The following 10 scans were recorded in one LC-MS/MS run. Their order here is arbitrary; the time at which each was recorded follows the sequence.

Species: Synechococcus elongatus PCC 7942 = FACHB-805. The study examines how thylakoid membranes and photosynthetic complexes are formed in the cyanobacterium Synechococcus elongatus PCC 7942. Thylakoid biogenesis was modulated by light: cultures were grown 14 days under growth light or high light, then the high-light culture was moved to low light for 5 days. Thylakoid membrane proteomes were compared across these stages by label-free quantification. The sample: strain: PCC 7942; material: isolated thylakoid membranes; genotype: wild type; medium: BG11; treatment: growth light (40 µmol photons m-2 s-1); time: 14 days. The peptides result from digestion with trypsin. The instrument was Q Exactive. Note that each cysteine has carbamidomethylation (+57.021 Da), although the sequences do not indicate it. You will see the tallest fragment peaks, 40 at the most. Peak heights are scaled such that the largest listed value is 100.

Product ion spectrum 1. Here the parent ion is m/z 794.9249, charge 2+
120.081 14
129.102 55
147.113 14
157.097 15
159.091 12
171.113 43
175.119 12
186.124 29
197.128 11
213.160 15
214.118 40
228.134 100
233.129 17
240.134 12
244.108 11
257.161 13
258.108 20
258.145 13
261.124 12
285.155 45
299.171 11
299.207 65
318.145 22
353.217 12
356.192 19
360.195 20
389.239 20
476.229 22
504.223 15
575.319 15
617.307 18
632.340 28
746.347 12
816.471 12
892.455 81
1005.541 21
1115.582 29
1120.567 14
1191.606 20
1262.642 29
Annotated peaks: 129.102 = y1-H2O; 147.113 = y1; 157.097 = internal GV; 159.091 = imm(W); 171.113 = b2; 214.118 = internal GGV; 228.134 = b3; 233.129 = internal PY-CO; 244.108 = internal GW; 258.108 = internal AAD; 258.145 = y2-H2O; 261.124 = internal PY; 285.155 = internal GGVA; 299.171 = internal GVAA; 318.145 = internal PYG; 389.239 = y3; 504.223 = internal PYGW; 575.319 = y4; 617.307 = internal PYGWL; 632.340 = y5; 746.347 = internal PYGWLE; 892.455 = y7; 1005.541 = y8; 1120.567 = y9; 1191.606 = y10; 1262.642 = y11
Top hit: IGGVAADLPYGWLEK [0.99]
Recorded at 64.8 min

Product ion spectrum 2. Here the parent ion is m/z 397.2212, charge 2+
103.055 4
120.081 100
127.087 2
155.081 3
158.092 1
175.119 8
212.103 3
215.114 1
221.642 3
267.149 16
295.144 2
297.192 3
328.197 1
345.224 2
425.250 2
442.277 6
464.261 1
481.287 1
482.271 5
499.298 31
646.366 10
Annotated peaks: 120.081 = imm(F); 127.087 = internal GP-CO; 155.081 = internal GP; 158.092 = y1-NH3; 175.119 = y1; 212.103 = internal GPG; 221.642 = y4(2+); 267.149 = a2; 295.144 = b2; 328.197 = y3-NH3; 345.224 = y3; 425.250 = y4-NH3; 442.277 = y4; 482.271 = y5-NH3; 499.298 = y5; 646.366 = y6
Top hit: FFGPGLR [0.99]
Recorded at 44.2 min

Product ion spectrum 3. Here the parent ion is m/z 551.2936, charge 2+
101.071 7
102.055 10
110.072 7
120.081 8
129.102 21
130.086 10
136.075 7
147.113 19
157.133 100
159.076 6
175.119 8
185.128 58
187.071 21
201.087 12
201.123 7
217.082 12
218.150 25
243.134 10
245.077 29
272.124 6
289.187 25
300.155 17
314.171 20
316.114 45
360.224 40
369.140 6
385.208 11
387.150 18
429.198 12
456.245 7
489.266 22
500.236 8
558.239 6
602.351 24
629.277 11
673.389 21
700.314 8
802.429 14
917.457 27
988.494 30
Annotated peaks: 102.055 = imm(E); 129.102 = y1-H2O; 130.086 = y1-NH3; 147.113 = y1; 157.133 = a2; 159.076 = internal AD-CO; 185.128 = b2; 187.071 = internal AD; 201.087 = internal EA; 201.123 = y2-NH3; 217.082 = internal DE-CO; 218.150 = y2; 243.134 = internal LE; 245.077 = internal DE; 272.124 = internal EAA; 289.187 = y3; 300.155 = b3; 314.171 = internal EAL; 316.114 = internal ADE; 360.224 = y4; 385.208 = internal ALEA; 387.150 = internal ADEA; 429.198 = b4; 489.266 = y5; 500.236 = b5; 602.351 = y6; 673.389 = y7; 802.429 = y8; 917.457 = y9; 988.494 = y10
Top hit: IADEALEAAAK [0.99]
Recorded at 35.0 min

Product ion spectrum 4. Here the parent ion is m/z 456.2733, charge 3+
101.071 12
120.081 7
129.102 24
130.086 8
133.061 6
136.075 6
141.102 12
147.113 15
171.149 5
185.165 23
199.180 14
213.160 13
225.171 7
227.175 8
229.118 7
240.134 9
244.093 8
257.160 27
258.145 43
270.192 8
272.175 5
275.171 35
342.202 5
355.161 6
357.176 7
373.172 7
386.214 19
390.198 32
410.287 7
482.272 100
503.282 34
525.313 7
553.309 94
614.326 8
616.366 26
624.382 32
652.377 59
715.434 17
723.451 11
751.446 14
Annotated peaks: 101.071 = imm(Q); 129.102 = y1-H2O; 130.086 = y1-NH3; 147.113 = y1; 185.165 = internal VI-CO; 199.180 = internal II-CO; 213.160 = internal VI; 227.175 = internal II; 229.118 = internal ID; 244.093 = internal DQ; 257.160 = y2-H2O; 258.145 = y2-NH3; 270.192 = b2; 275.171 = y2; 342.202 = internal IID; 357.176 = internal IDQ; 373.172 = y3-NH3; 390.198 = y3; 482.272 = b4; 503.282 = y4; 525.313 = a5; 553.309 = b5; 616.366 = y5; 624.382 = a6; 652.377 = b6; 715.434 = y6; 723.451 = a7; 751.446 = b7
Top hit: RLPDAVVIIDQK [0.99]
Recorded at 46.0 min

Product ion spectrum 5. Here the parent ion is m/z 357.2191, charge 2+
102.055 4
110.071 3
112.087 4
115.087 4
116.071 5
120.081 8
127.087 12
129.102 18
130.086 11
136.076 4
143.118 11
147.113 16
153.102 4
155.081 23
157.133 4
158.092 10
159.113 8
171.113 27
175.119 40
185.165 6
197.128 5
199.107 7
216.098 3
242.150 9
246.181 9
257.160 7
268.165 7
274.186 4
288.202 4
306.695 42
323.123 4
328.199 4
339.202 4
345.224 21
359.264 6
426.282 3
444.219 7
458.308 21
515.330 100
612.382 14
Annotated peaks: 112.087 = imm(R-NH3); 127.087 = internal PG-CO; 155.081 = internal PG; 158.092 = y1-NH3; 171.113 = a2; 175.119 = y1; 199.107 = b2; 242.150 = internal GLA; 257.160 = y2-NH3; 268.165 = internal PGL; 274.186 = y2; 306.695 = y6(2+); 328.199 = y3-NH3; 339.202 = internal PGLA; 345.224 = y3; 458.308 = y4; 515.330 = y5; 612.382 = y6
Top hit: TPGLAVR [0.99]
Recorded at 27.3 min

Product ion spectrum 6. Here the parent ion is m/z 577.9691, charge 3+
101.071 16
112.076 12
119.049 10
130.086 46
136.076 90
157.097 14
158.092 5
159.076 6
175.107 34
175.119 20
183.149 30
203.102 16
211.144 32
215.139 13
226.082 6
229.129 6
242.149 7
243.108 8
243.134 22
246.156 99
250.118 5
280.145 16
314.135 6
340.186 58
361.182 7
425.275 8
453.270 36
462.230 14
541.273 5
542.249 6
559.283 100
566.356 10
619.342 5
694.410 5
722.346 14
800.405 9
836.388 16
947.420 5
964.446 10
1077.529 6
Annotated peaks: 101.071 = imm(Q); 136.076 = imm(Y); 158.092 = y1-NH3; 175.107 = a2; 175.119 = y1; 183.149 = internal PL-CO; 203.102 = b2; 211.144 = internal PL; 215.139 = internal LE-CO; 229.129 = y2-NH3; 242.149 = internal IQ; 243.108 = internal QN; 243.134 = internal LE; 246.156 = y2; 280.145 = y5(2+); 314.135 = internal PTD; 340.186 = internal PLE; 361.182 = y3; 453.270 = internal PLEI; 462.230 = y4; 541.273 = y5-H2O; 559.283 = y5; 566.356 = internal PLEII; 694.410 = internal PLEIIQ; 722.346 = y6; 836.388 = y7; 947.420 = y8-NH3; 964.446 = y8; 1077.529 = y9
Top hit: TTPLEIIQNYPTDAR [0.99]
Recorded at 58.9 min

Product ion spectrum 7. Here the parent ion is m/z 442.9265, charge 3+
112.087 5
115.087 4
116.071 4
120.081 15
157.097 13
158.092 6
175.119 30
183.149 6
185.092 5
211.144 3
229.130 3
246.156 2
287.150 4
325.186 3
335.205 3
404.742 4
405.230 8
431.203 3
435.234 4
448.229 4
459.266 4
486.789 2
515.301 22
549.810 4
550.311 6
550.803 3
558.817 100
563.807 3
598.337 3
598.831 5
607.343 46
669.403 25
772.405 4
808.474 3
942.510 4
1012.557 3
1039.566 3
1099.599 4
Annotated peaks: 112.087 = imm(R-NH3); 120.081 = imm(F); 157.097 = internal PS-CO; 158.092 = y1-NH3; 175.119 = y1; 183.149 = a2; 185.092 = internal PS; 211.144 = b2; 229.130 = y2-NH3; 246.156 = y2; 325.186 = internal PIN; 335.205 = y6(2+); 404.742 = y7-NH3(2+); 405.230 = y11(3+); 448.229 = internal SGFR; 459.266 = y4; 486.789 = y8(2+); 515.301 = y9(2+); 549.810 = y10-H2O(2+); 550.311 = y10-H2O(2+)+i; 558.817 = y10(2+); 598.337 = y11-H2O(2+); 598.831 = y11-NH3(2+); 607.343 = y11(2+); 669.403 = y6; 808.474 = y7-NH3; 1099.599 = y10-NH3
Top hit: IPSGFRPINVAR [0.99]
Recorded at 43.1 min

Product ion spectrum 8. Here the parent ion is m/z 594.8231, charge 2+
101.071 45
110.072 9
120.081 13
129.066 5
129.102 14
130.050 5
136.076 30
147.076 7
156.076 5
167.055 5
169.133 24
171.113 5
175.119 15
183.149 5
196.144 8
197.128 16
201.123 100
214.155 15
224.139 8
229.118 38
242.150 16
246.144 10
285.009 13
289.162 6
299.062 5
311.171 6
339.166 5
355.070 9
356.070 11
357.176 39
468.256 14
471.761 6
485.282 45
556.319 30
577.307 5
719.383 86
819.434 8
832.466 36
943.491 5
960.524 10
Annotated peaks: 101.071 = imm(Q); 136.076 = imm(Y); 169.133 = internal PV-CO; 175.119 = y1; 197.128 = internal PV; 201.123 = a2; 214.155 = internal IQ-CO; 229.118 = b2; 242.150 = internal IQ; 289.162 = y3; 311.171 = internal PVGG; 339.166 = b3-H2O; 357.176 = b3; 468.256 = y5-NH3; 485.282 = y5; 556.319 = y6; 719.383 = y7; 832.466 = y8; 943.491 = y9-NH3; 960.524 = y9
Top hit: DIQIYAPVGGR [0.99]
Recorded at 49.0 min

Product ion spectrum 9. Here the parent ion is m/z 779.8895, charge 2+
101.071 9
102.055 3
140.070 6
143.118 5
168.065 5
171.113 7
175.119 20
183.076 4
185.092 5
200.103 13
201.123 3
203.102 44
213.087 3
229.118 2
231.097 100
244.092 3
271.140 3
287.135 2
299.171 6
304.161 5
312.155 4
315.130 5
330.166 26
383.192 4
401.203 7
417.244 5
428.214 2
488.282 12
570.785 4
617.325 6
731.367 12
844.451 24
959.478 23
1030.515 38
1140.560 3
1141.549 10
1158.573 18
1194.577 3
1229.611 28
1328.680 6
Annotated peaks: 101.071 = imm(Q); 102.055 = imm(E); 143.118 = internal VA-CO; 171.113 = internal VA; 175.119 = y1; 200.103 = internal AQ; 201.123 = internal EV-CO; 203.102 = a2; 213.087 = b2-H2O; 229.118 = internal EV; 231.097 = b2; 244.092 = internal NE; 271.140 = internal AQA; 287.135 = y2-NH3; 299.171 = internal VAQ; 304.161 = y2; 312.155 = b3-H2O; 315.130 = internal QAD; 330.166 = b3; 383.192 = b4-H2O; 401.203 = b4; 417.244 = y3; 428.214 = internal EVAQ; 488.282 = y4; 570.785 = y10-H2O(2+); 617.325 = y5; 731.367 = y6; 844.451 = y7; 959.478 = y8; 1030.515 = y9; 1140.560 = y10-H2O; 1141.549 = y10-NH3; 1158.573 = y10; 1229.611 = y11; 1328.680 = y12
Top hit: TEVAQADLNEAIER [0.99]
Recorded at 41.8 min

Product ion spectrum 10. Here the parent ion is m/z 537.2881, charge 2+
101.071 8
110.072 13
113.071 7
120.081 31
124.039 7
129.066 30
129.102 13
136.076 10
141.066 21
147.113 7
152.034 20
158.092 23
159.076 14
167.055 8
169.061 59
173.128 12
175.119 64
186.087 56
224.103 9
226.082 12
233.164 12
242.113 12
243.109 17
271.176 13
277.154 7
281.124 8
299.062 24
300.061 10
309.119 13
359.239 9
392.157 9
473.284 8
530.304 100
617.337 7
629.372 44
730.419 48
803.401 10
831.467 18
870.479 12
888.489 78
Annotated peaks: 101.071 = imm(Q); 141.066 = internal GT-H2O; 158.092 = a2; 159.076 = internal GT; 169.061 = b2-NH3; 175.119 = y1; 186.087 = b2; 226.082 = b3-NH3; 243.109 = b3; 271.176 = y2-NH3; 359.239 = y3; 473.284 = y4; 530.304 = y5; 629.372 = y6; 730.419 = y7; 831.467 = y8; 870.479 = y9-H2O; 888.489 = y9
Top hit: GQGTTVGNALR [0.99]
Recorded at 26.7 min